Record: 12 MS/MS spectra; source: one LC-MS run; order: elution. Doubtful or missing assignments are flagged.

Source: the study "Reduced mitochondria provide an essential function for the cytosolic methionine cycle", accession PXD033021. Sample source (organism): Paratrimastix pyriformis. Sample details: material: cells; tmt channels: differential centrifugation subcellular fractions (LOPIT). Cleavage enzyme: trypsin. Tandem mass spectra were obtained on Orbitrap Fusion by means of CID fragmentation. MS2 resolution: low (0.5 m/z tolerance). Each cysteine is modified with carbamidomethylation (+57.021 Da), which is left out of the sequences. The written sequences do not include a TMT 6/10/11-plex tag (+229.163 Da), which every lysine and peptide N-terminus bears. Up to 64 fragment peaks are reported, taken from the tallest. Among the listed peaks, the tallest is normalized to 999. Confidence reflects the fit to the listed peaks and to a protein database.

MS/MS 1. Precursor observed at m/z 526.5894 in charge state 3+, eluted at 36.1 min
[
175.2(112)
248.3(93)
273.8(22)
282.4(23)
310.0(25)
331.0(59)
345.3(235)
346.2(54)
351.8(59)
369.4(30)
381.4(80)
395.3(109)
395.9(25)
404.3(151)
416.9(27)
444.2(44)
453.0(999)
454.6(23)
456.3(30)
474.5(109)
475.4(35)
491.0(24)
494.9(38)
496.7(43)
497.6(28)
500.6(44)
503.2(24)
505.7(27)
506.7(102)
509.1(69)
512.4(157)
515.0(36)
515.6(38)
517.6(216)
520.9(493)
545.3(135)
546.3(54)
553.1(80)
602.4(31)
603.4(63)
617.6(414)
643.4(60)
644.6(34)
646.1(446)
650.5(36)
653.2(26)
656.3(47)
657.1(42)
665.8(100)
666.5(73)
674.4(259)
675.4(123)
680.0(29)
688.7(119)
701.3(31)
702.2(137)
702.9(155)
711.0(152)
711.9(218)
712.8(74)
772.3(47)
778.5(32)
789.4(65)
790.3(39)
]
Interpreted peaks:
m/z 175.2: y1 +R
m/z 345.3: y3 +GL
m/z 474.5: y4 +E
m/z 545.3: y5 +A
m/z 674.4: y6 +E
m/z 453.0: b5++
m/z 517.6: b6++ +E
m/z 553.1: b7++ +A
m/z 617.6: b8++ +E
m/z 646.1: b9++ +G
m/z 702.2: b10++ +L
m/z 456.3: y4-H2O
m/z 643.4: b3-NH3
m/z 395.3: y7++ or b4++
m/z 520.9: precursor-H2O+++
m/z 475.4: y4 iso1
m/z 675.4: y6 iso1
Proposed sequence: RCNEDEAEGLR
ID confidence: 0.99
Error: -0.2 ppm
Intensity explained: 59%

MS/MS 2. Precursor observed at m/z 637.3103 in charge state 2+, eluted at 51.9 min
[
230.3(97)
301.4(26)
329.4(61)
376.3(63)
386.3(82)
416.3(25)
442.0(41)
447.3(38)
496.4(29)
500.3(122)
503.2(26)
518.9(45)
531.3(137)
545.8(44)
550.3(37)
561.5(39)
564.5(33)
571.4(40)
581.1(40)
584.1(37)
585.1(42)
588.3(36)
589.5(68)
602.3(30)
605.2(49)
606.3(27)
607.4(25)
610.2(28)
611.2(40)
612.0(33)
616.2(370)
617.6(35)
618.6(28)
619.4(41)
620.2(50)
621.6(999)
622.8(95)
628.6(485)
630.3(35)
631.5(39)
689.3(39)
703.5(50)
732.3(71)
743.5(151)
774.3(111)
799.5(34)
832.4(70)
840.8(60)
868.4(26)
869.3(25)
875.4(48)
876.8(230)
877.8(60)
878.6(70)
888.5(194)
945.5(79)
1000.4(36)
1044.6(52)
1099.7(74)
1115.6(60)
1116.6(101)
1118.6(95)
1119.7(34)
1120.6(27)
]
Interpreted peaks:
m/z 386.3: y3 +PNR
m/z 500.3: y4 +N
m/z 743.5: y6 +N[Deamidated]Q
m/z 416.3: b1 +W
m/z 531.3: b2 +D
m/z 774.3: b4 +N[Deamidated]Q
m/z 888.5: b5 +N
m/z 1099.7: b7 +PN
m/z 628.6: precursor-H2O++
Proposed sequence: WDN[Deamidated]QNPNR
ID confidence: 0.85
Next best: WDNQ[Deamidated]NPNR, 0.10
These differ only in where the modification sits.
Error: +0.8 ppm
Intensity explained: 26%

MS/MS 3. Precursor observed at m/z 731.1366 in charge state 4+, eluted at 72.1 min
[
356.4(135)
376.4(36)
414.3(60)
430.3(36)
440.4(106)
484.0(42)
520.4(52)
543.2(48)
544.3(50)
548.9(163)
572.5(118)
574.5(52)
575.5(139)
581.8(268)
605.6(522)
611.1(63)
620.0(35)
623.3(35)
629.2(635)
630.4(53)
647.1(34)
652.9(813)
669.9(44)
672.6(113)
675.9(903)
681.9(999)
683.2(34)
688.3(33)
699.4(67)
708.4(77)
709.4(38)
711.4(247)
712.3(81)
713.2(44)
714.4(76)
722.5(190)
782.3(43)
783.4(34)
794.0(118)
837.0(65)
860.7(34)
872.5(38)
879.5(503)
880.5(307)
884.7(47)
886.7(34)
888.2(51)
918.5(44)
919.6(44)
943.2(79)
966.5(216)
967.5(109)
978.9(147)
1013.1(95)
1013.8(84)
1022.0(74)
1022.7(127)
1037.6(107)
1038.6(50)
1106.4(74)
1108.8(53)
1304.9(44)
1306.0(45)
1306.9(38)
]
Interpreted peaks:
m/z 414.3: y4
m/z 543.2: y5 +E
m/z 711.4: y7 +PA
m/z 356.4: y7++
m/z 879.5: y9 +PA
m/z 440.4: y9++
m/z 966.5: y10 +S
m/z 1037.6: y11 +A
m/z 544.3: b4
m/z 884.7: b7 +LVQ
m/z 575.5: b9++ +HQ
m/z 548.9: b15+++
m/z 581.8: b16+++ +V
m/z 605.6: b17+++ +A
m/z 943.2: b18++ +A
m/z 629.2: b18+++
m/z 978.9: b19++ +A
m/z 652.9: b19+++
m/z 1022.0: b20++ +S
m/z 681.9: b20+++
m/z 1013.1: b20-H2O++
m/z 794.0: b14++ or b24+++
m/z 712.3: y7 iso1
m/z 880.5: y9 iso1
m/z 967.5: y10 iso1
m/z 1038.6: y11 iso1
Proposed sequence: N[Deamidated]AAGLVQHQAATGHGVAAASPAPAEAPAR
ID confidence: 0.80
Next best: NAAGLVQ[Deamidated]HQAATGHGVAAASPAPAEAPAR, 0.10
These differ only in where the modification sits.

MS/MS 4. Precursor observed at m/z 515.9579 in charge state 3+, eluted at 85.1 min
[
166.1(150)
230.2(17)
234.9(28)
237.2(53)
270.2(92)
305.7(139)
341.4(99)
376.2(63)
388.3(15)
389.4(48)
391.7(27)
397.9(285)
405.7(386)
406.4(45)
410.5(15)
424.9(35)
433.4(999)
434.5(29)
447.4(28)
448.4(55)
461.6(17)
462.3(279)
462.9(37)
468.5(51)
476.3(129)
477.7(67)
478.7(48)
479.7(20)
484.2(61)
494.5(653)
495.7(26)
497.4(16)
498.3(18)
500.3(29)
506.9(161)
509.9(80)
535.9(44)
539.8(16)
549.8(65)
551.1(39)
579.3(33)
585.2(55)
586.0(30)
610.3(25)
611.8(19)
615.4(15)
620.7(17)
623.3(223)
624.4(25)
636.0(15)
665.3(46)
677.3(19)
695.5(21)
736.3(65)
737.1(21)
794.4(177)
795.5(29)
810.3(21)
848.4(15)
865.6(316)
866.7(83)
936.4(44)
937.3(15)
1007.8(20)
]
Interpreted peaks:
m/z 389.4: y3 +TIR
m/z 476.3: y4 +S
m/z 623.3: y5 +F
m/z 736.3: y6 +L
m/z 865.6: y7 +E
m/z 433.4: y7++
m/z 936.4: y8 +A
m/z 166.1: b1++ +T
m/z 610.3: b4 +HAA
m/z 305.7: b4++
m/z 341.4: b5++ +A
m/z 810.3: b6 +E
m/z 405.7: b6++
m/z 462.3: b7++ +L
m/z 535.9: b8++ +F
m/z 579.3: b9++ +S
m/z 270.2: b3++ or y2-H2O
m/z 624.4: y5 iso1
m/z 866.7: y7 iso1
m/z 937.3: y8 iso1
Proposed sequence: THAAAELFSTIR
ID confidence: 0.99
Error: +0.3 ppm
Intensity explained: 55%

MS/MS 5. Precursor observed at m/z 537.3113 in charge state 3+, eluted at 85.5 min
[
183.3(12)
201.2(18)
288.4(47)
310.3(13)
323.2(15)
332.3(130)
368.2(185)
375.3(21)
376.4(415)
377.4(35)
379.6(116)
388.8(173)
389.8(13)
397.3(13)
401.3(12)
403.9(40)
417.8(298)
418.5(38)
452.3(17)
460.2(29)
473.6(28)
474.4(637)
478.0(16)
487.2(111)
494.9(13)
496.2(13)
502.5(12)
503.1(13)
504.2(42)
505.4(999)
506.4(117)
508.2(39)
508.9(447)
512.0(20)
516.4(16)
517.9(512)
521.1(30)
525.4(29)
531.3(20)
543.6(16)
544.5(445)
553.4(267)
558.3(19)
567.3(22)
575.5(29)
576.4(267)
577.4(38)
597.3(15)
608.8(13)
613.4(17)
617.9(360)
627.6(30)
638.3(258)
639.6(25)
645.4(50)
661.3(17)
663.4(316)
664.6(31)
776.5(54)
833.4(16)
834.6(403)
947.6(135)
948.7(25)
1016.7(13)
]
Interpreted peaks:
m/z 376.4: y1 +K
m/z 505.4: y2 +E
m/z 576.4: y3 +A
m/z 663.4: y4 +S
m/z 332.3: y4++
m/z 776.5: y5 +I
m/z 388.8: y5++
m/z 487.2: y7++ +PV
m/z 567.3: b3 +SSY
m/z 638.3: b4 +A
m/z 368.2: b5++ +P
m/z 834.6: b6 +V
m/z 417.8: b6++
m/z 947.6: b7 +I
m/z 474.4: b7++
m/z 517.9: b8++ +S
m/z 553.4: b9++ +A
m/z 617.9: b10++ +E
m/z 645.4: y4-H2O
m/z 508.9: b8-H2O++
m/z 544.5: b9-H2O++
m/z 377.4: y1 iso1
m/z 506.4: y2 iso1
m/z 577.4: y3 iso1
m/z 948.7: b7 iso1
Proposed sequence: SSYAPVISAEK
ID confidence: 0.99
Error: -0.5 ppm
Intensity explained: 88%

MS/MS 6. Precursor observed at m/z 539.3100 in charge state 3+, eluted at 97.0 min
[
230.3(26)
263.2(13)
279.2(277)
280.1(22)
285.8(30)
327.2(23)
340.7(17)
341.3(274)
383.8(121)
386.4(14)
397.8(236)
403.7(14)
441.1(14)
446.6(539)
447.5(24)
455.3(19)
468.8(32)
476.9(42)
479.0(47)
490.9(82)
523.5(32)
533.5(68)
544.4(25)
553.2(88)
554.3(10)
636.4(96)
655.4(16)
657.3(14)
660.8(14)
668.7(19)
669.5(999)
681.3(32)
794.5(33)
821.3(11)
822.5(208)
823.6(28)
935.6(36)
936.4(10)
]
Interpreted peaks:
m/z 279.2: y2 +PY
m/z 636.4: y3 +K
m/z 822.5: y4 +W
m/z 935.6: y5 +I
m/z 553.2: b2 +WH
m/z 681.3: b3 +Q
m/z 341.3: b3++
m/z 794.5: b4 +I
m/z 397.8: b4++
m/z 490.9: b5++ +W
m/z 669.5: b6++ +K
m/z 446.6: b6+++
m/z 533.5: precursor-H2O+++
m/z 554.3: b2 iso1
m/z 823.6: y4 iso1
m/z 936.4: y5 iso1
Proposed sequence: WHQIWKPY
ID confidence: 0.99
Error: +0.3 ppm
Intensity explained: 84%

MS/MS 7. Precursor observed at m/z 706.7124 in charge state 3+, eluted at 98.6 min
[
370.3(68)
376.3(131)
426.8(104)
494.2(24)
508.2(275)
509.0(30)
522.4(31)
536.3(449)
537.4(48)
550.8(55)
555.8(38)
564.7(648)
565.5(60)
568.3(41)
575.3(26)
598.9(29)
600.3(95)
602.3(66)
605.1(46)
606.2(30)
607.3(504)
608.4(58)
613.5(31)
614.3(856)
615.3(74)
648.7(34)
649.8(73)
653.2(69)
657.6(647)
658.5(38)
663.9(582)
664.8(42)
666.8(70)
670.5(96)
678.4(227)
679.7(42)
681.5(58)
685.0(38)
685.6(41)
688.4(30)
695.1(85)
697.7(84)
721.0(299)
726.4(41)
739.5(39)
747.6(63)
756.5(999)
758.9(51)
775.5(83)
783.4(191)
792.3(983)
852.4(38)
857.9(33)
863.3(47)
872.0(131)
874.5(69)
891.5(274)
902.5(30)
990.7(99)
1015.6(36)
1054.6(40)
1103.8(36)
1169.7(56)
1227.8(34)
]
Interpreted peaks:
m/z 376.3: y1 +K
m/z 536.3: y2 +C
m/z 607.3: y3 +A
m/z 678.4: y4 +A
m/z 891.5: y6 +VN
m/z 990.7: y7 +V
m/z 1103.8: y8 +L
m/z 602.3: b3 +CPN[Deamidated]
m/z 739.5: b4 +H
m/z 852.4: b5 +L
m/z 426.8: b5++
m/z 1015.6: b6 +Y
m/z 508.2: b6++
m/z 564.7: b7++ +L
m/z 1227.8: b8 +V
m/z 614.3: b8++
m/z 663.9: b9++ +V
m/z 721.0: b10++ +N
m/z 756.5: b11++ +A
m/z 872.0: b13++ +AC
m/z 775.5: y5-NH3
m/z 874.5: y6-NH3
m/z 792.3: y5 or b12++
m/z 537.4: y2 iso1
m/z 608.4: y3 iso1
Proposed sequence: CPN[Deamidated]HLYLVVNAACK
ID confidence: 0.95
Error: -0.6 ppm
Intensity explained: 73%

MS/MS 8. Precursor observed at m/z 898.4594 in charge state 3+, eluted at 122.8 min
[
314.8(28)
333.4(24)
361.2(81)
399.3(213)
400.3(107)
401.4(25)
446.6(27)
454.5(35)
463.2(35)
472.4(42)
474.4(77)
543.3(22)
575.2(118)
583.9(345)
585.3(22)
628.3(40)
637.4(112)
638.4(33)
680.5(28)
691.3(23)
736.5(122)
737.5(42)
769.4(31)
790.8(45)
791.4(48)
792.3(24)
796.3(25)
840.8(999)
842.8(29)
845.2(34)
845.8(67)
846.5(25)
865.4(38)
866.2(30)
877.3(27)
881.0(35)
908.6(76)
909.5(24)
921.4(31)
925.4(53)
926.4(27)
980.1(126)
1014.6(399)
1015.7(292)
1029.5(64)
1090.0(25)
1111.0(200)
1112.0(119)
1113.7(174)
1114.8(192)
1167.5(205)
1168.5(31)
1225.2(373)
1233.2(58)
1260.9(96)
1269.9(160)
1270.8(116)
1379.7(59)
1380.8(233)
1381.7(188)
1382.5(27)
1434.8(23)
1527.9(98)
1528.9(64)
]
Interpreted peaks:
m/z 472.4: y4
m/z 628.3: y5 +R
m/z 314.8: y5++
m/z 925.4: y8 +PAE
m/z 583.9: y10++ +QI
m/z 840.8: y15++
m/z 1111.0: y19++
m/z 1167.5: y20++ +I
m/z 361.2: b1 +M
m/z 474.4: b2 +I
m/z 637.4: b3 +Y
m/z 736.5: b4 +V
m/z 1014.6: b6 +YD
m/z 1113.7: b7 +V
m/z 1527.9: b11
m/z 908.6: y8-NH3
m/z 638.4: b3 iso1
m/z 737.5: b4 iso1
m/z 909.5: y8-NH3 iso1
m/z 926.4: y8 iso1
m/z 1015.7: b6 iso1
m/z 1528.9: b11 iso1
Proposed sequence: MIYVYDVPAMDQIPAERPEAR
ID confidence: 0.99
Error: +0.3 ppm
Intensity explained: 54%

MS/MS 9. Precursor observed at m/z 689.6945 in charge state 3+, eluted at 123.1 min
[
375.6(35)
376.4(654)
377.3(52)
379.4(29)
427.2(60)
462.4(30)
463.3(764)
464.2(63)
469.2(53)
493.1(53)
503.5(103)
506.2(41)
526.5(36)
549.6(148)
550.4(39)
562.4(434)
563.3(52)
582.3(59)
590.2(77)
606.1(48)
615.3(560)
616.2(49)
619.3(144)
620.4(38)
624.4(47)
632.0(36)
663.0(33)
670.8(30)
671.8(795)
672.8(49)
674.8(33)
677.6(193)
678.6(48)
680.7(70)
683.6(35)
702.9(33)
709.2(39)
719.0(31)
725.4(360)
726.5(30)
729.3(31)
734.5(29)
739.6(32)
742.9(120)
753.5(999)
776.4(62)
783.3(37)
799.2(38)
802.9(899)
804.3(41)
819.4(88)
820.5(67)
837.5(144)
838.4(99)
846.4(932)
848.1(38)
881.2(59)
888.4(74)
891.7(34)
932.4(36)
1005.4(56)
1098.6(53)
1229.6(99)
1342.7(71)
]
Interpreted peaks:
m/z 376.4: y1 +K
m/z 463.3: y2 +S
m/z 562.4: y3 +V
m/z 725.4: y4 +Y
m/z 619.3: b3 +NCD
m/z 888.4: b6 +PN[Deamidated]G
m/z 1098.6: b8 +PL
m/z 549.6: b8++
m/z 1229.6: b9 +M
m/z 615.3: b9++
m/z 1342.7: b10 +L
m/z 671.8: b10++
m/z 753.5: b11++ +Y
m/z 802.9: b12++ +V
m/z 846.4: b13++ +S
m/z 837.5: b13-H2O++
m/z 377.3: y1 iso1
m/z 464.2: y2 iso1
m/z 563.3: y3 iso1
m/z 620.4: b3 iso1
m/z 726.5: y4 iso1
Proposed sequence: NCDPN[Deamidated]GPLMLYVSK
ID confidence: 0.80
Next best: N[Deamidated]CDPNGPLMLYVSK, 0.15
These differ only in where the modification sits.

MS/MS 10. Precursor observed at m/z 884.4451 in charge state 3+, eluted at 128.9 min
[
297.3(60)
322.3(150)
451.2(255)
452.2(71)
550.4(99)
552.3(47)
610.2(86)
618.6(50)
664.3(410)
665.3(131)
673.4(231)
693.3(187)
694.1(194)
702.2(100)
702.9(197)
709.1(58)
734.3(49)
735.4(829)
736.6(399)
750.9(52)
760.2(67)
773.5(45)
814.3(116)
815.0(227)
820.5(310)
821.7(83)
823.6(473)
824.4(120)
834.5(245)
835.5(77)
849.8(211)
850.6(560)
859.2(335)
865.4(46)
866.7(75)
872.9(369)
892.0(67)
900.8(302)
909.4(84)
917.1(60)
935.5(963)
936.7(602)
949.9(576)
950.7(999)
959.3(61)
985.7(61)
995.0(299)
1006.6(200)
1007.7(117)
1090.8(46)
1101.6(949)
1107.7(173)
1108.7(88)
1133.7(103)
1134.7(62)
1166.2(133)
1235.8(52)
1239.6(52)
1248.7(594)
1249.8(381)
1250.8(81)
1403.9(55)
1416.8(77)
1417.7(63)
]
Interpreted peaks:
m/z 322.3: y2 +FR
m/z 451.2: y3 +Q[Deamidated]
m/z 550.4: y4 +V
m/z 664.3: y5 +N
m/z 735.4: y6 +A
m/z 834.5: y7 +V
m/z 1006.6: y9 +AT
m/z 1107.7: y10 +T
m/z 1235.8: y11 +Q
m/z 618.6: y11++
m/z 1403.9: y13 +PA
m/z 702.2: y13++
m/z 760.2: y14++ +D
m/z 673.4: b4
m/z 820.5: b5 +F
m/z 1133.7: b8 +DPT
m/z 1248.7: b9 +D
m/z 1416.8: b11 +PA
m/z 709.1: b11++
m/z 823.6: b13++ +QT
m/z 909.4: b15++ +AT
m/z 995.0: b17++ +VA
m/z 693.3: y13-H2O++
m/z 750.9: y14-H2O++
m/z 949.9: b16-H2O++
m/z 985.7: b17-H2O++
m/z 859.2: y16++ or b14++
m/z 935.5: y8 or b6
m/z 452.2: y3 iso1
m/z 665.3: y5 iso1
m/z 736.6: y6 iso1
m/z 821.7: b5 iso1
m/z 835.5: y7 iso1
m/z 1007.7: y9 iso1
m/z 1108.7: y10 iso1
m/z 1134.7: b8 iso1
m/z 1249.8: b9 iso1
m/z 1417.7: b11 iso1
Proposed sequence: SNEIFDPTDPAQTATVANVQ[Deamidated]FR
ID confidence: 0.65
Next best: SNEIFDPTDPAQTATVAN[Deamidated]VQFR, 0.25
These differ only in where the modification sits.

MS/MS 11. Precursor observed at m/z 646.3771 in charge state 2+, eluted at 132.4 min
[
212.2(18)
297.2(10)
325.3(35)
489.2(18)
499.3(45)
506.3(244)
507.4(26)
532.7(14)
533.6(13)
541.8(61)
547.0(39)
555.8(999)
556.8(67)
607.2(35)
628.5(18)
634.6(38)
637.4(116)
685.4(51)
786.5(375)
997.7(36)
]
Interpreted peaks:
m/z 506.3: y4
m/z 607.2: y5 +T
m/z 685.4: b4
m/z 786.5: b5 +T
m/z 997.7: b7 +PN
m/z 489.2: y4-NH3
m/z 637.4: precursor-H2O++
m/z 507.4: y4 iso1
Proposed sequence: LTQLTPNIY
ID confidence: 0.85
Error: +0.8 ppm
Intensity explained: 40%

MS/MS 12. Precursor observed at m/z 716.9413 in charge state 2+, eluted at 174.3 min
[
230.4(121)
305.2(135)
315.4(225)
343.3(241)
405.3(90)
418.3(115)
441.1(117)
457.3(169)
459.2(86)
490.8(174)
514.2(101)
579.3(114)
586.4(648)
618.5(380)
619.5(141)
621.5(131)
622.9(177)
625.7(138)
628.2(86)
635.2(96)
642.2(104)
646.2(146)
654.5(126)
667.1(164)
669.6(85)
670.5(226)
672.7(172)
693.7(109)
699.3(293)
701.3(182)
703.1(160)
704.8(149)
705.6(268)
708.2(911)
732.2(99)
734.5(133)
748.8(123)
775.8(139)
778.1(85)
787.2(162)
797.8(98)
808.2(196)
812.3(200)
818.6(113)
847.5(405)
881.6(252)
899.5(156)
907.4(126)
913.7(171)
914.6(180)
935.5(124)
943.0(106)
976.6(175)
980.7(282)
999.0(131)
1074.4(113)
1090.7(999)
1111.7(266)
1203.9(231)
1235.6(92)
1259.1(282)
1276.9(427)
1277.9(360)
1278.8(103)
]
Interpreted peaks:
m/z 734.5: y6
m/z 847.5: y7 +I
m/z 976.6: y8 +Q[Deamidated]
m/z 1090.7: y9 +N
m/z 343.3: b1 +I
m/z 457.3: b2 +N
m/z 586.4: b3 +Q[Deamidated]
m/z 699.3: b4 +I
m/z 899.5: b6 +LS
m/z 1111.7: b8 +VL
m/z 881.6: b6-H2O
m/z 980.7: b7-H2O
m/z 315.4: a1
m/z 708.2: precursor-H2O++
Proposed sequence: INQ[Deamidated]ILSVLFR
ID confidence: 0.99
Error: +2.0 ppm
Intensity explained: 40%